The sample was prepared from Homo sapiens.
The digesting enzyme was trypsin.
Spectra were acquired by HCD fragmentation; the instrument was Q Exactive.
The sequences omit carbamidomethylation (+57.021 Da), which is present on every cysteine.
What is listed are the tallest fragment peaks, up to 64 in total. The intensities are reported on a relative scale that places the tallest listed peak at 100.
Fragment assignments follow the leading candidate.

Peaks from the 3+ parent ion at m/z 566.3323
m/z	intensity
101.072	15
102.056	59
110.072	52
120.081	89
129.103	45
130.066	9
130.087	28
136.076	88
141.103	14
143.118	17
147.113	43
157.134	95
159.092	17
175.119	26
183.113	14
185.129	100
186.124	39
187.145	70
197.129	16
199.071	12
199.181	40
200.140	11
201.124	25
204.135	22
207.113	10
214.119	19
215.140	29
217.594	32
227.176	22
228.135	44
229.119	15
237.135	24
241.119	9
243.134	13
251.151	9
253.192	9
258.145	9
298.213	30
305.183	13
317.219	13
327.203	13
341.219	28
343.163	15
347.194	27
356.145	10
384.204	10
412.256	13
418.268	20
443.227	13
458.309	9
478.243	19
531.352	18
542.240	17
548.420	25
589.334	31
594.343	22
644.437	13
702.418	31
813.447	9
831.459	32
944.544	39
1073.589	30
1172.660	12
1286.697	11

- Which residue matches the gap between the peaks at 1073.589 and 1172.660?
  Gap 99.071: valine (V), residue mass 99.068.

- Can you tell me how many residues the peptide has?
  It has 14 residues.

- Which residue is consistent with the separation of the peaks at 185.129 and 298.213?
  For a gap of 113.084, the match is leucine or isoleucine (L/I), with residue mass 113.084.

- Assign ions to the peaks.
  * 147.113 = y1 +K
* 347.194 = y3 +AE
* 589.334 = y4 +K(+114.04)
* 702.418 = y5 +L
* 831.459 = y6 +E
* 944.544 = y7 +L
* 1073.589 = y8 +E
* 1172.660 = y9 +V
* 1286.697 = y10 +N
* 185.129 = b2 +IA
* 298.213 = b3 +L
* 129.103 = y1-H2O
* 130.087 = y1-NH3
* 258.145 = y2-H2O
* 813.447 = y6-H2O
* 157.134 = a2
* 327.203 = int(LNV)
* 341.219 = int(LLN)
* 343.163 = int(NVE)
* 412.256 = int(ALLN)
* 443.227 = int(K(+114.04)AE)
* 102.056 = imm E

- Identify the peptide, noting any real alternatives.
  IALLNVELELK(+114.04)AEK (firm, 99%)

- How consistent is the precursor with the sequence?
  -1.2 ppm, based on a calculated m/z of 566.3330.

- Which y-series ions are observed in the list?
  y1, y3, y4, y5, y6, y7, y8, y9 and y10.

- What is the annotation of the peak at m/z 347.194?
  The annotation at m/z 347.194 is y3, which stands for the last 3 residues (AEK), charge 1+.